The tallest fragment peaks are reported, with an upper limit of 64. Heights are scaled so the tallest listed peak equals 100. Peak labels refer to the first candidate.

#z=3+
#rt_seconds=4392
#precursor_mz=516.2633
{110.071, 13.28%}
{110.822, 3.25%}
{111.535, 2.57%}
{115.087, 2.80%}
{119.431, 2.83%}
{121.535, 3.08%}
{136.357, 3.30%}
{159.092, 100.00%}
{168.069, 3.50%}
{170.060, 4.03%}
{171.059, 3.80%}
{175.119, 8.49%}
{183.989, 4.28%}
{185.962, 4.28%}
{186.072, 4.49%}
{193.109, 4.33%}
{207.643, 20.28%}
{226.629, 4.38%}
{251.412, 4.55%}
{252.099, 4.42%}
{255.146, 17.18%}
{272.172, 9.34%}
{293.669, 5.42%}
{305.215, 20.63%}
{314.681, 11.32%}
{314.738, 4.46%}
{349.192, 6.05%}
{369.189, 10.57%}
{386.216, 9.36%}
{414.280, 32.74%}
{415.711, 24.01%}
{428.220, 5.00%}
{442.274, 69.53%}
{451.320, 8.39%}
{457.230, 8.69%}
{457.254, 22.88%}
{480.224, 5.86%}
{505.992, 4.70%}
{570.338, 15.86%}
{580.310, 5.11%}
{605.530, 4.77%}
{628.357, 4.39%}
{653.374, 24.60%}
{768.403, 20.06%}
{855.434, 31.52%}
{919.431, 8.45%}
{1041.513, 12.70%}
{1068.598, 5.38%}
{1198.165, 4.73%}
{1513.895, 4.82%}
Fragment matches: y(1) = 175.119 | y(2) = 272.172 | y(3) = 386.216 | y(4) = 457.254 | y(5) = 570.338 | y(8) = 919.431 | b(1) = 442.274 | b(2) = 628.357 | b(2)^2+ = 314.681 | b(4)^2+ = 415.711 | y(2)-17 = 255.146 | y(3)-17 = 369.189 | y(6)-64 = 653.374 | y(7)-64 = 768.403 | y(8)-64 = 855.434 | y(9)-64 = 1041.513 | b(3)-18^2+ = 349.192 | b(5)-18^2+ = 480.224 | a(1) = 414.280 | imm. H = 110.071 | imm. W = 159.092 | tag ion = 305.215
Rank 1: [TMTpro]-HWSDM[Oxidation]LANPR, 99%
Calculated monoisotopic mass: 1545.7683 Da
Mass error: -0.1 ppm
Intensity explained: 77%
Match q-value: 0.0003
Measured neutral mass: 1545.768 Da
Residues whose order the peaks leave open: S3-D4

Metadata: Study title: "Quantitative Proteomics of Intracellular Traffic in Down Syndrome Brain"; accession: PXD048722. Species sampled: Mus musculus. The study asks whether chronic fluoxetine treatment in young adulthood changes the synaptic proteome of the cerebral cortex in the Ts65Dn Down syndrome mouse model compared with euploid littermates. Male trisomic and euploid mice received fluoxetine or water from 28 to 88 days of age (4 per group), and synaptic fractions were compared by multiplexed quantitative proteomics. The sample: strain: Ts65Dn x B6C3F1 offspring; material: cerebral cortex synaptic fraction; extract: Triton-insoluble synaptic fraction. Proteins were subjected to digestion with trypsin. Measurements were performed with Orbitrap Fusion as the instrument.